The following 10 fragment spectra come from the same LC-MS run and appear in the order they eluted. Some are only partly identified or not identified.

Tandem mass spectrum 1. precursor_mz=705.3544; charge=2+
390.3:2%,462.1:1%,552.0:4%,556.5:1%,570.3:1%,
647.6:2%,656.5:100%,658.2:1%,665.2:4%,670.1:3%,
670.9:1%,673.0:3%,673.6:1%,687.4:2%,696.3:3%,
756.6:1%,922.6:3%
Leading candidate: [TMT6plex]-C[Carbamidomethyl]PS[Phospho]VSHGK[TMT6plex]
Conf.: 0.60
Next best: [TMT6plex]-C[Carbamidomethyl]PSVS[Phospho]HGK[TMT6plex] (0.35)
Annotated peaks (first sequence): [(556.5, "b3-H3PO4"), (656.5, "p-H3PO4²⁺"), (696.3, "p-H2O²⁺"), (922.6, "y7-H3PO4")]

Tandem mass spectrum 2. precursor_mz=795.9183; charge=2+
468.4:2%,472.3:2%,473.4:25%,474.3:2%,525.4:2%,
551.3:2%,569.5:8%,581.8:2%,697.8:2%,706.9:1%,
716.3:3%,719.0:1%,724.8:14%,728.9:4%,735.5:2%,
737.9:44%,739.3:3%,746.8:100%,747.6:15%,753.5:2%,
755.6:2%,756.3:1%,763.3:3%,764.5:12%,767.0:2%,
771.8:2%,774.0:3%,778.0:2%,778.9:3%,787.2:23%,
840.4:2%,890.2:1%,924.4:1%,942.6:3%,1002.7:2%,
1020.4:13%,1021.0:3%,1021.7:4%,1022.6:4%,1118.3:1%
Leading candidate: [TMT6plex]-THTPSPTS[Phospho]PK[TMT6plex]
Conf.: 0.85
Next best: [TMT6plex]-THTPSPT[Phospho]SPK[TMT6plex] (0.10); [TMT6plex]-THTPS[Phospho]PTSPK[TMT6plex] (0.05)
Precursor mass error: +0.0 ppm
Annotated peaks (first sequence): [(473.4, "y2"), (474.3, "y2 isotope"), (569.5, "b3"), (746.8, "p-H3PO4²⁺"), (787.2, "p-H2O²⁺"), (1020.4, "b8-H3PO4"), (1022.6, "y7")]

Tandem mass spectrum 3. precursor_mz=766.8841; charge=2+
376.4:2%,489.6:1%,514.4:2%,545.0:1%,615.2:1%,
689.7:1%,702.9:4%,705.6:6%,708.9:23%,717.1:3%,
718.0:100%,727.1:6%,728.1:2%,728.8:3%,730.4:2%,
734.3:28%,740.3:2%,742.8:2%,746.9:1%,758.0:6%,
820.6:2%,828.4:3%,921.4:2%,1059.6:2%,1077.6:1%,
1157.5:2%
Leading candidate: [TMT6plex]-QSS[Phospho]TDSELK[TMT6plex]
Conf.: 0.55
Next best: [TMT6plex]-QS[Phospho]STDSELK[TMT6plex] (0.40)
Annotated peaks (first sequence): [(376.4, "y1"), (514.4, "b3-H3PO4"), (705.6, "y4"), (718.0, "p-H3PO4²⁺"), (730.4, "b5-H3PO4"), (758.0, "p-H2O²⁺"), (828.4, "b5"), (1059.6, "b8-H3PO4"), (1077.6, "y8-H3PO4")]

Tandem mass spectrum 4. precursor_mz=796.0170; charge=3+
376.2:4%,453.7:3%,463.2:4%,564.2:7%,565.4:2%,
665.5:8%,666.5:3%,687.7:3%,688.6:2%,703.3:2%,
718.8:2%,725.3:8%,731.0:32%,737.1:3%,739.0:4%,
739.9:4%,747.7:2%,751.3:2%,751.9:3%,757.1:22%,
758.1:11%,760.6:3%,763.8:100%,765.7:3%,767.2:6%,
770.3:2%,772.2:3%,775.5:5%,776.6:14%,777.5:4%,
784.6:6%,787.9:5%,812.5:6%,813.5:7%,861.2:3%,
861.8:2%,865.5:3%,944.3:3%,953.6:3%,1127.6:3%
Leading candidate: [TMT6plex]-RTHS[Phospho]DAS[Phospho]DDEAFTTSK[TMT6plex]
Conf.: 0.65
Next best: [TMT6plex]-RT[Phospho]HSDAS[Phospho]DDEAFTTSK[TMT6plex] (0.30)
Annotated peaks (first sequence): [(376.2, "y1"), (453.7, "b5²⁺"), (463.2, "y2"), (665.5, "y4"), (666.5, "y4 isotope"), (687.7, "b9²⁺"), (703.3, "b10-H3PO4²⁺"), (739.0, "b11-H3PO4²⁺"), (763.8, "p-H3PO4³⁺"), (787.9, "b11²⁺"), (861.2, "b12²⁺"), (865.5, "y6-H2O"), (1127.6, "y8")]

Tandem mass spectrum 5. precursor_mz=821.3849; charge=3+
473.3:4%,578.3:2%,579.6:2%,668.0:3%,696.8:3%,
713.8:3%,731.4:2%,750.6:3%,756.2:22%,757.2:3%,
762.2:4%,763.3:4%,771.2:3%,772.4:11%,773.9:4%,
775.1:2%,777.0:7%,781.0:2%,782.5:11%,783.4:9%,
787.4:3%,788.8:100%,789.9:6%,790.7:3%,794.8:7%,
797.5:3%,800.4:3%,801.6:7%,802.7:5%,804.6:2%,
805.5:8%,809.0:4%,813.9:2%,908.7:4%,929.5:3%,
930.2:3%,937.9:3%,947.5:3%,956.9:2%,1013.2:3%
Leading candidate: [TMT6plex]-RISQTS[Phospho]QVSIDAAHGYS[Phospho]PR
Conf.: 0.15
Next best: [TMT6plex]-RIS[Phospho]QTSQVSIDAAHGYS[Phospho]PR (0.15); [TMT6plex]-RISQTSQVS[Phospho]IDAAHGYS[Phospho]PR (0.10); [TMT6plex]-RISQT[Phospho]SQVSIDAAHGYS[Phospho]PR (0.05); something unlisted (0.55)
Annotated peaks (first sequence): [(713.8, "b11-H3PO4²⁺"), (788.8, "p-H3PO4³⁺"), (797.5, "b5-H2O")]

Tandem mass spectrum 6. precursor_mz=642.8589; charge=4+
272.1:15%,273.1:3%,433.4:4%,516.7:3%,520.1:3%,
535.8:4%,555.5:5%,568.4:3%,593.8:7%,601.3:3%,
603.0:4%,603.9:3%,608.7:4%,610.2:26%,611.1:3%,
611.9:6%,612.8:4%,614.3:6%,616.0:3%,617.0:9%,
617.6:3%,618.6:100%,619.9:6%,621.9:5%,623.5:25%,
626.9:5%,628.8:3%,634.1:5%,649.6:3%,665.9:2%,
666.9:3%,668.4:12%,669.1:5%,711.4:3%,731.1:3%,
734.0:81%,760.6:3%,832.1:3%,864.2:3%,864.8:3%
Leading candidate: [TMT6plex]-VK[TMT6plex]PTPQLLPPTDRPMS[Phospho]PR
Conf.: 0.85
Next best: something unlisted (0.15)
Precursor mass error: +0.0 ppm
Annotated peaks: [(272.1, "y2"), (568.4, "y10-H3PO4²⁺"), (617.0, "y10²⁺"), (618.6, "p-H3PO4⁴⁺"), (668.4, "b8²⁺ or b2-H2O"), (734.0, "b16-H3PO4³⁺")]

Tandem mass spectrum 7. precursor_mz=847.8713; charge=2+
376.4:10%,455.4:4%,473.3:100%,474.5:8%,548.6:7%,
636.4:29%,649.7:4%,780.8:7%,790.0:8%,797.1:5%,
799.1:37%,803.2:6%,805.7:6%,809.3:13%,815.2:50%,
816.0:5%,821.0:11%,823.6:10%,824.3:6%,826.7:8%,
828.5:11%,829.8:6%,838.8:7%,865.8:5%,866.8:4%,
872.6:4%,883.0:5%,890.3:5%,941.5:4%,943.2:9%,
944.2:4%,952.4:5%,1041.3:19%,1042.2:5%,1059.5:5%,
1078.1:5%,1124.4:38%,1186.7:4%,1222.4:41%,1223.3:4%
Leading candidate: [Acetyl]-S[Phospho]DLDSSSSSAYPK[TMT6plex]
Conf.: 0.95
Next best: nothing close
Precursor mass error: -0.4 ppm
Annotated peaks: [(376.4, "y1"), (473.3, "y2"), (474.5, "y2 isotope"), (636.4, "y3"), (799.1, "p-H3PO4²⁺"), (803.2, "b8-H3PO4"), (838.8, "p-H2O²⁺"), (890.3, "b9-H3PO4"), (1041.3, "b10-H2O"), (1042.2, "b10-H2O isotope"), (1124.4, "b11-H3PO4"), (1222.4, "b11"), (1223.3, "b11 isotope")]

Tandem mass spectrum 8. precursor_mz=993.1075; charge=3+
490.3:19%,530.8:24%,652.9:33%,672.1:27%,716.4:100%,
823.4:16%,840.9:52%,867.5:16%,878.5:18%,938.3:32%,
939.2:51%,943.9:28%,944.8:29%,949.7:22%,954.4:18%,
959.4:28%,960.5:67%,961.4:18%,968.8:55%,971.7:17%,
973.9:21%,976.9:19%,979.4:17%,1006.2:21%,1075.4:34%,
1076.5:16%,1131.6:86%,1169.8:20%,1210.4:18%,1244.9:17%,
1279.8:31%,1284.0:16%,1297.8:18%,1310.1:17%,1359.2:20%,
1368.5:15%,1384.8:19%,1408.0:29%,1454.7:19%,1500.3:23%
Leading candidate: [TMT6plex]-DGEQS[Phospho]PSEASPSAQAGPENIPEPMSR
Conf.: 0.80
Next best: something unlisted (0.20)
Annotated peaks: [(490.3, "y4"), (716.4, "y6"), (840.9, "b14²⁺ or y16²⁺"), (867.5, "b15-H2O²⁺"), (960.5, "p-H3PO4³⁺"), (1075.4, "b19²⁺"), (1131.6, "b20²⁺"), (1169.8, "y10"), (1210.4, "b9"), (1244.9, "b22²⁺"), (1297.8, "y12"), (1310.1, "b24-H3PO4²⁺"), (1454.7, "b13-H3PO4")]

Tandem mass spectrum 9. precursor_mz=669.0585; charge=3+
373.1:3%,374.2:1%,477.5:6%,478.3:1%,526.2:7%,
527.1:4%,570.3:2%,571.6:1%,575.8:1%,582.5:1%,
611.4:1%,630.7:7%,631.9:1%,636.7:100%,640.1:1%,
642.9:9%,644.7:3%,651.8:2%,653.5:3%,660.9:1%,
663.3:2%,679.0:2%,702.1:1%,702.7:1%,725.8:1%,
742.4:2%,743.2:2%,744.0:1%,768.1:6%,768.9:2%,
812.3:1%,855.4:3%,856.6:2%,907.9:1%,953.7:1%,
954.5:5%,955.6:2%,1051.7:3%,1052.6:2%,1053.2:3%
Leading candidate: [TMT6plex]-AAGISLIVPGK[TMT6plex]S[Phospho]PTR
Conf.: 0.85
Next best: something unlisted (0.15)
Precursor mass error: -0.1 ppm
Annotated peaks: [(373.1, "y3"), (374.2, "y3 isotope"), (477.5, "y7-H3PO4²⁺"), (636.7, "p-H3PO4³⁺"), (663.3, "p-H2O³⁺"), (768.1, "b12-H3PO4²⁺"), (768.9, "y13-H3PO4²⁺"), (855.4, "b7")]

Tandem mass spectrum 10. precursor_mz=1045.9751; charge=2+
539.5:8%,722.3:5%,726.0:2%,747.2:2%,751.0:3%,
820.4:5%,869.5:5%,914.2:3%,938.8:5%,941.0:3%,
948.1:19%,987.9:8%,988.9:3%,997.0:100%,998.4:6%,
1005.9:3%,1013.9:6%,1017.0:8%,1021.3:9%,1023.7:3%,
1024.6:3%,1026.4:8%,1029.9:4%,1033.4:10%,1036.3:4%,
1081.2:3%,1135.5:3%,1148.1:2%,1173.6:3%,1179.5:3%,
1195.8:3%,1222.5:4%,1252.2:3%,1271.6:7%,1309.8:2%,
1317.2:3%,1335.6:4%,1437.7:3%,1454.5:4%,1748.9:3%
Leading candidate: [TMT6plex]-S[Phospho]MEVLSVTDGGS[Phospho]PVPAR
Conf.: 0.90
Next best: nothing close
Precursor mass error: -0.1 ppm
Annotated peaks: [(539.5, "y5"), (722.3, "y8-H3PO4"), (820.4, "y8"), (869.5, "b5"), (997.0, "p-H3PO4²⁺"), (1036.3, "y10"), (1135.5, "y11"), (1173.6, "b9-H3PO4"), (1222.5, "y12"), (1271.6, "b9"), (1335.6, "y13"), (1454.5, "b12-H3PO4"), (1748.9, "b14")]

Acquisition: Sample origin: Mus musculus. Sample details: material: striatum; treatment: L-DOPA; extract: phosphopeptide enrichment (Fe-NTA). Digested with trypsin. Fragmentation by CID; spectra measured on Orbitrap Fusion. MS2 resolution: low (0.5 m/z tolerance).